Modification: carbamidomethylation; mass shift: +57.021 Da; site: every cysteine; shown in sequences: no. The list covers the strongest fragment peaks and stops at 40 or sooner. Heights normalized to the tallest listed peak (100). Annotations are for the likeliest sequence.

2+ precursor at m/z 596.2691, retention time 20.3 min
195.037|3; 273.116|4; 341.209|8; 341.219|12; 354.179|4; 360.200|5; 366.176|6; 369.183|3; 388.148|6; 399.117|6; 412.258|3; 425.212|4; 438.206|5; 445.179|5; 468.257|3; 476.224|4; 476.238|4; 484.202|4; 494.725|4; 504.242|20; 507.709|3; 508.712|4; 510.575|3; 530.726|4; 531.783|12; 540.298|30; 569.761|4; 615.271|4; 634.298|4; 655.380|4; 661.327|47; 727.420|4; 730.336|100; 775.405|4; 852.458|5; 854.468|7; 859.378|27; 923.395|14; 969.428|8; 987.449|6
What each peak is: 504.242 (y4+), 730.336 (y6+ +PE), 859.378 (y7+ +E), 987.449 (y8+ +Q), 615.271 (y5-H2O+), 969.428 (y8-H2O+), 445.179 (b4-NH3+), 484.202 (internal QEPE)
Leading candidate: GFQEPEAEER - 90%
Monoisotopic mass: 1190.5204 Da | Error: +2.7 ppm | Protein match: tRNA-dihydrouridine synthase (CCNA_01813, A0A0H3CAD3) | Residues: 250-259 | Protein's organism: Caulobacter vibrioides | Neutral mass: 1190.524 Da | Residues the ladder does not order: G1-F2, P5-E6, A7-R10
Looks chimeric with: LPQQATAAAPPK, charge 2, m/z 596.84; its peaks: 341.219 (y3+), 412.258 (y4+), 655.380 (y7+), 852.458 (b9+), 854.468 (y9+)

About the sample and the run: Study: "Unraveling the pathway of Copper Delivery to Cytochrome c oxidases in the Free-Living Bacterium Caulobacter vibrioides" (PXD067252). This one is from Caulobacter vibrioides NA1000. Experimental condition: strain: NA1000; material: whole cells. Digestion: trypsin. The instrument was timsTOF Pro.